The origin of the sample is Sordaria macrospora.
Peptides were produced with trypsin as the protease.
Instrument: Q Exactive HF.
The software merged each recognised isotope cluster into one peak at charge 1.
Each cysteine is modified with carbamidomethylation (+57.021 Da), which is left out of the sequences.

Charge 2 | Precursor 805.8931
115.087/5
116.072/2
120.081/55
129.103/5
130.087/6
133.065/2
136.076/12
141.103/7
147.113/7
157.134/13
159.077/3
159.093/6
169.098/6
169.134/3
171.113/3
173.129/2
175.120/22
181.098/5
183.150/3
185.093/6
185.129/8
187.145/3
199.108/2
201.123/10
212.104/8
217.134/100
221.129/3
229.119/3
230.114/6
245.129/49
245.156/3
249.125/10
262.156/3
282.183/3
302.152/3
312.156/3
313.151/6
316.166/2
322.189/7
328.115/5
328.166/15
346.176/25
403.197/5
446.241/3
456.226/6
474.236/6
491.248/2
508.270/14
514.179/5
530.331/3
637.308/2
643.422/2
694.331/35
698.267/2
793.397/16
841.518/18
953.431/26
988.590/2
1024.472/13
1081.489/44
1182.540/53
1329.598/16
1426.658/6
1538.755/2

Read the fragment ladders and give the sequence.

Charge 2+ and m/z 805.8931 put the neutral mass of the precursor at 1609.772 Da.

y ladder as read from the C-terminus, with water plus a proton (19.018) as the base:
y1 175.120: +156.102 = R
y2 322.189: +147.069 = F
y3 508.270: +186.081 = W
y4 637.308: +129.038 = E
y5 694.331: +57.023 = G
y6 793.397: +99.066 = V
y7 953.431: +160.034 = C(+57.02)
y8 1024.472: +71.041 = A
y9 1081.489: +57.017 = G
y10 1182.540: +101.051 = T
y11 1329.598: +147.058 = F
y12 1426.658: +97.060 = P
Last y ion to MH+: 184.12 = maybe A + L/I; order not shown

Reading the b ions from the N-terminus, with a proton (1.007) as the start:
b2 185.129: +184.122 = maybe A + L/I; order not shown
b3 282.183: +97.054 = P

These singly charged ions give only part of the sequence: <184.122>PFTGACVGEWFR.

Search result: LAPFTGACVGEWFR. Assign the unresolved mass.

Gap 184.122 -> LA (184.121)
Total: 1609.771 Da calculated, 1609.772 Da from the precursor.

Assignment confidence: confident, 99%
Peak assignments: y1 175.120; y2 322.189; y3 508.270; y4 637.308; y5 694.331; y6 793.397; y7 953.431; y8 1024.472; y9 1081.489; y10 1182.540; y11 1329.598; y12 1426.658; b2 185.129; b3 282.183; y3-NH3 491.248; a2 157.134; int AP-CO 141.103; int TG 159.077; int AP 169.098; int TGA-H2O 212.104; int PF-CO 217.134; int FT-CO 221.129; int TGA 230.114; int PF 245.129; int FT 249.125; int APF 316.166; int PFT-H2O 328.166; int PFT 346.176; int PFTG 403.197; int PFTGA 474.236; immonium F 120.081; immonium W 159.093